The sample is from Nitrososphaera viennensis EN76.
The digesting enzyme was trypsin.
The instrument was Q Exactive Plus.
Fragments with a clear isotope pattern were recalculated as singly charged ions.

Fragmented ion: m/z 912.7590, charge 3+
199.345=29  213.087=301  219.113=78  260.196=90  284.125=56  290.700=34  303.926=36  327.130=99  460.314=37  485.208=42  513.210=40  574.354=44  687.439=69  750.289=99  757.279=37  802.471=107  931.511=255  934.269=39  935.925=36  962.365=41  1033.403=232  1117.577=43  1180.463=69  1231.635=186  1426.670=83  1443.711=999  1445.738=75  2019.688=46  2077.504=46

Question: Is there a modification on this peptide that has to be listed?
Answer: Yes, carbamidomethylation on C7.

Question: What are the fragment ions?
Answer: 260.196 is y2 +LK; 460.314 is y4 +SI; 574.354 is y5 +N; 687.439 is y6 +I; 802.471 is y7 +D; 931.511 is y8 +E; 1117.577 is y9 +W; 1231.635 is y10 +N; 1443.711 is y12 +PD; 219.113 is b2 +FA; 750.289 is b7; 962.365 is b9 +PD; 1033.403 is b10 +A; 1180.463 is b11 +F; 1426.670 is y12-NH3; 213.087 is int PD; 284.125 is int PDA; 327.130 is int PDN; 513.210 is int PDNW; 757.279 is int PDNWED

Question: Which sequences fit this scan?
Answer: {"FADQAGC[+57.0215]PDAFLPDNWEDINSILK": 0.99}

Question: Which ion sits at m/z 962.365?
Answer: The identity of the m/z 962.365 peak is b9: the first 9 residues (FADQAGCPD), charge 1+.